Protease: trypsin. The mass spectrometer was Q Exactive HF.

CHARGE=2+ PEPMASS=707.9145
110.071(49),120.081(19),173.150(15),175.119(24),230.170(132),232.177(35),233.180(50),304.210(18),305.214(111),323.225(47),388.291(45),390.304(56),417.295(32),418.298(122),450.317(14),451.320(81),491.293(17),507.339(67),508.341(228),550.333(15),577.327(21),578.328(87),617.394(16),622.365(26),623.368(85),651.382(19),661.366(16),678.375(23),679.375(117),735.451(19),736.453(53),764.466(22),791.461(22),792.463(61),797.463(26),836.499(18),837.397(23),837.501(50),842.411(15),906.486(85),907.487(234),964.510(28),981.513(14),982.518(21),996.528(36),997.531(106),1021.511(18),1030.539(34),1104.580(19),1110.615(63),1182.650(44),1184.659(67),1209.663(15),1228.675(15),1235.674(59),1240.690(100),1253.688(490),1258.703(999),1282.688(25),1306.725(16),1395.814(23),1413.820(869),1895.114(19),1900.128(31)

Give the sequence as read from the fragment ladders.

The neutral mass calculated from the precursor m/z 707.9145 and charge 2+ is 1413.814 Da.

Reading the y ions from the C-terminus, with water plus a proton (19.018) as the start:
y1 451.320: +432.302 = K(+304.21)
y2 508.341: +57.021 = G
y3 623.368: +115.027 = D
y4 736.453: +113.085 = L/I
y5 837.501: +101.048 = T
y6 997.531: +160.030 = C(+57.02)
Difference between MH+ and the last y ion: 417.29 = L/I with the terminal +304.21

Start at 1.007 (a proton) and follow the b series from the N-terminus:
b1 418.298: +417.291 = L/I with the terminal +304.21
b2 578.328: +160.030 = C(+57.02)
b3 679.375: +101.047 = T
b4 792.463: +113.088 = L/I
b5 907.487: +115.024 = D
b6 964.510: +57.023 = G
Beyond the last b ion, up to the whole peptide (MH+, less water): 432.30 = K(+304.21)

The sequence assigned to this spectrum is (+304.21)-LC(+57.02)TLDGK(+304.21), and its computed mass is 1413.815 Da. The ladders do not distinguish L from I.

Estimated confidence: near certain
Fragment annotation:
451.320  y1
508.341  y2
623.368  y3
736.453  y4
837.501  y5
997.531  y6
418.298  b1
578.328  b2
679.375  b3
792.463  b4
907.487  b5
964.510  b6
661.366  b3-H2O
390.304  a1
550.333  a2
651.382  a3
764.466  a4
305.214  tag ion